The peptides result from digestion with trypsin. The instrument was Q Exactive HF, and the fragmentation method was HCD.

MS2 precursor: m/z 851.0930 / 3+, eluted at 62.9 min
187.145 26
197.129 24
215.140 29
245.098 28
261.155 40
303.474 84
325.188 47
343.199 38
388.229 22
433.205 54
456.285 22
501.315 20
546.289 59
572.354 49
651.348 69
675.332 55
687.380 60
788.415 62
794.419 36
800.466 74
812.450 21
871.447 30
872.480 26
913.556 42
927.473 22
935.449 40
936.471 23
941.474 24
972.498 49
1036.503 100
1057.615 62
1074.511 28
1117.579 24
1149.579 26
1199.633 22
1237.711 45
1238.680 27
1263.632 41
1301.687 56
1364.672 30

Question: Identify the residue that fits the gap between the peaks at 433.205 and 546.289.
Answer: With a residue mass of 113.084, leucine or isoleucine (L/I) matches the gap of 113.084.

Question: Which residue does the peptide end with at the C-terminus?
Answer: K = lysine.

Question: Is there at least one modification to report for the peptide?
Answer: Yes. Modification entry: oxidation on M9 and oxidation on M15.

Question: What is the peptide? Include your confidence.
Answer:
* ITQIENLDM(+15.99)LTNLTM(+15.99)LELGDNK [high, 99%]

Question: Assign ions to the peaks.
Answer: 187.145 is a2 | 197.129 is b2-H2O | 215.140 is b2 | 261.155 is y2 | 325.188 is b3-H2O | 343.199 is b3 | 433.205 is y4 | 456.285 is b4 | 546.289 is y5 | 675.332 is y6 | 788.415 is y7 | 812.450 is b7 | 871.447 is y8-CH4SO | 927.473 is b8 | 935.449 is y8 | 972.498 is y9-CH4SO | 1036.503 is y9 | 1074.511 is b9 | 1149.579 is y10 | 1199.633 is y11-CH4SO | 1263.632 is y11 | 1364.672 is y12

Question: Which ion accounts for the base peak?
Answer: The ion at m/z 1036.503 is y9, corresponding to the last 9 residues (TMLELGDNK), charge 1+.